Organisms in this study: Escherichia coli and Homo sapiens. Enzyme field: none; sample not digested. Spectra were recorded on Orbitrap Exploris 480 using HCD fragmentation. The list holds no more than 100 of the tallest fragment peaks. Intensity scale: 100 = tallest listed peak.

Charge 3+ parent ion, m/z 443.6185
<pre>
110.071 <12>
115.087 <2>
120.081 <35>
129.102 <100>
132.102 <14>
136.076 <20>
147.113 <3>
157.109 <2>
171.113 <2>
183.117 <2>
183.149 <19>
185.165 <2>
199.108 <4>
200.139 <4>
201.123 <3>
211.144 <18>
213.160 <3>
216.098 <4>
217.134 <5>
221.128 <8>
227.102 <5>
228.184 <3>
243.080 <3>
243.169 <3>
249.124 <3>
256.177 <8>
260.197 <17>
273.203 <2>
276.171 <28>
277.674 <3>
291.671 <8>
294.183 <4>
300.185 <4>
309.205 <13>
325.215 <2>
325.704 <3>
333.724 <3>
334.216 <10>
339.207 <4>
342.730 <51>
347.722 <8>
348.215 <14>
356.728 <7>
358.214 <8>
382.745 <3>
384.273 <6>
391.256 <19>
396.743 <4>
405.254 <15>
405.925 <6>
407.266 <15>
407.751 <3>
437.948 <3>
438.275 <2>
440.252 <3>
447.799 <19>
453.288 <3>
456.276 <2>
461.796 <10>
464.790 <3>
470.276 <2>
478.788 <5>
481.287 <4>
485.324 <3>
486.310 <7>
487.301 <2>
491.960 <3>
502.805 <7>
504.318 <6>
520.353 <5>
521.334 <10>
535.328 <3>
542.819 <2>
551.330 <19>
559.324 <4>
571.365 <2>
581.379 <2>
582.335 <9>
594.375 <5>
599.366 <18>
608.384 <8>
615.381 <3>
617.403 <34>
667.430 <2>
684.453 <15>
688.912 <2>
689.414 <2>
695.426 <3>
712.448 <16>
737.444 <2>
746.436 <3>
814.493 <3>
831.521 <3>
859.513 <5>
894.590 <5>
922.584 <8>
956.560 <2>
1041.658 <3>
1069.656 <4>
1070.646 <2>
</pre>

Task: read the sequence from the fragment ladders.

The precursor ion (m/z 443.6185, charge 3+) has a neutral mass of 1327.834 Da.

y ladder (C-terminus first), start = water + proton (19.018):
y1 132.102: +113.084 = L/I
y2 260.197: +128.095 = K
y3 407.266: +147.069 = F
y4 520.353: +113.087 = L/I
y5 617.403: +97.050 = P
Taking the last y ion from MH+ leaves 711.44 = a stretch of undetermined residues

b ions: N-terminus first, starting mass one proton (1.007):
b2 256.177: +255.170 = possibly R + V (order not shown)
b3 384.273: +128.096 = K
b4 485.324: +101.051 = T
b5 599.366: +114.042 = N
b6 712.448: +113.082 = L/I
b8 922.584: +210.136 = possibly L/I + P (order not shown)
b9 1069.656: +147.072 = F
What is left from the last b ion to MH+ less water: 241.17 = possibly K + L/I (order not shown)

Together the steps give <gap 255.170>KTNLPLFKL, with each open stretch written as its mass. Leu and Ile weigh the same, so both are written L.

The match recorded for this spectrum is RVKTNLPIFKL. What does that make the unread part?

255.170: RV, 255.170 by calculation
Total: 1327.834 Da calculated, 1327.834 Da from the precursor.

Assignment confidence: high, 99%
Identified fragments:
b2-NH3++	120.081
y5	617.403
b5	599.366
y2	260.197
b6	712.448
y3	407.266
b7++	405.254
a6	684.453
b6-NH3++	348.215
y1	132.102
y5++	309.205
b8++	461.796
b5-NH3	582.335
b6-H2O++	347.722
b8	922.584
b5-NH3++	291.671
int. PIF	358.214
b2	256.177
int. PIFK	486.310
b6++	356.728
b3	384.273
a8	894.590
y4	520.353
b9	1069.656
b7-NH3++	396.743
b5++	300.185
p-NH3+++	437.948
b9++	535.328
b4	485.324
y2-NH3	243.169
b6-NH3	695.426
a2	228.184
a9	1041.658
b8-NH3++	453.288
a5	571.365
int. NLPI	438.275